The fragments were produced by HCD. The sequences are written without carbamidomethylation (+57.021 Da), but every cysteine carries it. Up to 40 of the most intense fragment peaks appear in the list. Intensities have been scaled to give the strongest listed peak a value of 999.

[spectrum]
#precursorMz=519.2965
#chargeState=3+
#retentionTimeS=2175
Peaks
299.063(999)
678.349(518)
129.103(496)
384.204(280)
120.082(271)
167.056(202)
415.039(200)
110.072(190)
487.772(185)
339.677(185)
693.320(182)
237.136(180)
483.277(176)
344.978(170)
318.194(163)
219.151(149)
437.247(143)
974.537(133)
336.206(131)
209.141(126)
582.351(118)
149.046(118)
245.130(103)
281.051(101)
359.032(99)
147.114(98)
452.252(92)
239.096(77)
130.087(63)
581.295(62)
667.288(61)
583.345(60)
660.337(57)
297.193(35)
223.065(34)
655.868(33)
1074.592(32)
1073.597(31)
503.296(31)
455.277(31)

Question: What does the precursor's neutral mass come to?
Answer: From (m/z − 1.00728) × 3 we get 1554.868 Da.

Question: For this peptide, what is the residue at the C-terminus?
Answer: K, lysine.

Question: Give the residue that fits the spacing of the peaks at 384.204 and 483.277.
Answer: A gap of 99.073 fits valine (V), residue mass 99.068.

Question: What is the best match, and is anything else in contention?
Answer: FVHVVPAKPEGTFK - 0.99

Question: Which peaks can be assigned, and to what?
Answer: 110.07 -> imm(H) | 120.08 -> imm(F) | 129.10 -> y1-H2O+ | 130.09 -> y1-NH3+ | 147.11 -> y1+ | 209.14 -> int(VH-CO) | 219.15 -> a2+ | 237.14 -> int(VH) | 297.19 -> int(PAK) | 336.21 -> int(VHV) | 339.68 -> y6++ | 384.20 -> b3+ | 437.25 -> y12+++ | 452.25 -> y4+ | 455.28 -> a4+ | 483.28 -> b4+ | 487.77 -> y9++ | 581.30 -> y5+ | 660.34 -> y6-H2O+ | 678.35 -> y6+ | 974.54 -> y9+ | 1073.60 -> y10+ | 1074.59 -> y10+ iso1